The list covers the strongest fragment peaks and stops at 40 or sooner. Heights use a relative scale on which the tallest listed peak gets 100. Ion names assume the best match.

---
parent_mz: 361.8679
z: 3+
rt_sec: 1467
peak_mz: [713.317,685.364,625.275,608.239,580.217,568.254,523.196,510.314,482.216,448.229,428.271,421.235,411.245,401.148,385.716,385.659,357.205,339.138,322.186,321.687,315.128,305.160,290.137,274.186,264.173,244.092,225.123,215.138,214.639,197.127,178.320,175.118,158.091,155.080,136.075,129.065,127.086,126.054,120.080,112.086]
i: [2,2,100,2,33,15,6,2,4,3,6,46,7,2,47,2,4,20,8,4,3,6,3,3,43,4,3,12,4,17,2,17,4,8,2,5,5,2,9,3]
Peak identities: 385.716 = y7++, 421.235 = y8++, 264.173 = y4++, 197.127 = VP internal, 175.118 = y1, 215.138 = a2, 411.245 = y3-NH3, 428.271 = y3, 129.065 = AG internal, 214.639 = y3++, 321.687 = y5++, 357.205 = y6++, 158.091 = y1-NH3, 244.092 = GAD internal, 225.123 = b2-H2O, 315.128 = AGAD internal, 112.086 = imm R-NH3, 510.314 = y4-NH3
Ranking:
1. ELAGADVPRR (99%)
PTMs: none | Chemical formula: C45H78N16O15 | Calculated monoisotopic mass: 1082.5833 Da | Precursor error: -1.3 ppm | Precursor neutral mass: 1082.582 Da

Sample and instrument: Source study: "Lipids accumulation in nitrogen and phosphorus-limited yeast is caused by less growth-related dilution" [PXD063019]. Species in the dataset: Yarrowia lipolytica and Rhodotorula toruloides. The sample: strain: IFO0880; material: cells; method: label-free data-dependent acquisition, Orbitrap Fusion Lumos. Proteolysis: trypsin. Ions fragmented via HCD.